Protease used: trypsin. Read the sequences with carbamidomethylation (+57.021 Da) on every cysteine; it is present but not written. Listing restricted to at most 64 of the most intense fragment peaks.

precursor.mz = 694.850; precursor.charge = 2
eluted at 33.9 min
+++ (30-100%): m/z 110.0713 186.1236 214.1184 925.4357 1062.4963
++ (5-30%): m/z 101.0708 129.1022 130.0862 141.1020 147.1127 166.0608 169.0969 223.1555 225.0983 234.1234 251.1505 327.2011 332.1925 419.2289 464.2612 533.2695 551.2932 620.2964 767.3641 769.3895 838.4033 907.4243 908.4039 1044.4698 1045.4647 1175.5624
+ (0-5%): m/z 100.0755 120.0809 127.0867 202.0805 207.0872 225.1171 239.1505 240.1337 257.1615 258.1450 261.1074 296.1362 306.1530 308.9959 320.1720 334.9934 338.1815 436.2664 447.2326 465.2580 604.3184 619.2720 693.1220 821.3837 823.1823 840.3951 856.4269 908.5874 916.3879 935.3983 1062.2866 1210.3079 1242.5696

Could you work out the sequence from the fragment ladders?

The precursor at m/z 694.850, charge 2+, has a neutral mass of 1387.685 Da.

Reading from the C-terminal end, the y series starts at water plus a proton (19.018):
y1 147.1127: +128.0949 = K
y3 332.1925: +185.0798 = perhaps A + N, or G + Q (order unknown)
y4 419.2289: +87.0364 = S
y5 533.2695: +114.0406 = N
y6 620.2964: +87.0269 = S
y7 767.3641: +147.0677 = F
y8 838.4033: +71.0392 = A
y9 925.4357: +87.0324 = S
y10 1062.4963: +137.0606 = H
y11 1175.5624: +113.0661 = L/I
Whole peptide (MH+) minus the last y ion: 213.13 = perhaps G + R, or N + V (order unknown)

b series, N-terminal residue first, counted from a proton (1.007):
b2 214.1184: +213.1111 = perhaps G + R, or N + V (order unknown)
b3 327.2011: +113.0827 = L/I
b4 464.2612: +137.0601 = H
b5 551.2932: +87.0320 = S
b7 769.3895: +218.0963 = perhaps A + F (order unknown)
b8 856.4269: +87.0374 = S
b 1242.5696: +386.1427 = an unassigned stretch
Taking water and the last b ion from MH+ leaves 128.11 = K

Result: (213.1111 Da)LHSAFSNS(185.0798 Da)K, incomplete where a mass is shown. Mass does not tell L from I, so L stands for either.

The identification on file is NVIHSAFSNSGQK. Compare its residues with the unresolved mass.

- NV: calculated 213.111, observed 213.1111
- GQ: calculated 185.080, observed 185.0798
The whole peptide comes to 1387.684 Da, against 1387.685 measured.

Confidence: 0.99
Explained peaks:
- a2, 186.1236
- b2, 214.1184
- imm(H), 110.0713
- y9, 925.4357
- y10, 1062.4963
- y1-H2O, 129.1022
- y8, 838.4033
- y1, 147.1127
- int. IH, 251.1505
- y7, 767.3641
- b3, 327.2011
- y6, 620.2964
- b4, 464.2612
- int. HS, 225.0983
- y1-NH3, 130.0862
- y4, 419.2289
- imm(Q), 101.0708
- y11, 1175.5624
- y10-NH3, 1045.4647
- y9-NH3, 908.4039
- y3, 332.1925
- y5, 533.2695
- b5, 551.2932
- y9-H2O, 907.4243
- b7, 769.3895
- int. IH-CO, 223.1555
- y10-H2O, 1044.4698
- a4, 436.2664
- y2-NH3, 258.1450
- b4-NH3, 447.2326
- y2-H2O, 257.1615
- int. HS-H2O, 207.0872
- b8, 856.4269
- y8-NH3, 821.3837
- b12, 1242.5696
- int. IHS, 338.1815
- imm(F), 120.0809
- int. HSA, 296.1362
- int. SN, 202.0805
- b6-H2O, 604.3184
- int. IHS-H2O, 320.1720